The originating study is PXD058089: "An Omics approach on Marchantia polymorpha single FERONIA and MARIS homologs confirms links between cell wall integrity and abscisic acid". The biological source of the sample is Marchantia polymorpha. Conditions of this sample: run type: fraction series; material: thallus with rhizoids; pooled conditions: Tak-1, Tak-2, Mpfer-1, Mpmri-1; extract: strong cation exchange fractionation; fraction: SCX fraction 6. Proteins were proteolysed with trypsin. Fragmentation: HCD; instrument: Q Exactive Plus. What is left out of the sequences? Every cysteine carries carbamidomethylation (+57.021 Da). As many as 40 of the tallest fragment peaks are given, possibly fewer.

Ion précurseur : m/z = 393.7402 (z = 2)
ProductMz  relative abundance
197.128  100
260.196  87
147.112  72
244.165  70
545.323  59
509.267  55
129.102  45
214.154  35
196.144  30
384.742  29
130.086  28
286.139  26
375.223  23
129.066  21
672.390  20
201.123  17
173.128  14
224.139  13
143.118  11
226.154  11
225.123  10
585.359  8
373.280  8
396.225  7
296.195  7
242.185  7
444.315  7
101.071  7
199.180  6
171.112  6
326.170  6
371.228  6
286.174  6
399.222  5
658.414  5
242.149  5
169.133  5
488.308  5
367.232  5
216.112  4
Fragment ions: y1 147.112, y2 260.196, y3 375.223, y4 488.308, y5 545.323, y6 658.414, b2 242.149, y1-H2O 129.102, y1-NH3 130.086, y2-H2O 242.185, b2-H2O 224.139, b2-NH3 225.123, b5-H2O 509.267, a1 101.071, a2 214.154, IG-CO internal 143.118, IG internal 171.112, GLD internal 286.139, IGLD internal 399.222
Top hit: QIGLDIK, 0.99
Molecular formula: C35H63N9O11; Error: +1.5 ppm; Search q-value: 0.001; Observed mass: 785.466 Da; Residues whose order the peaks leave open: none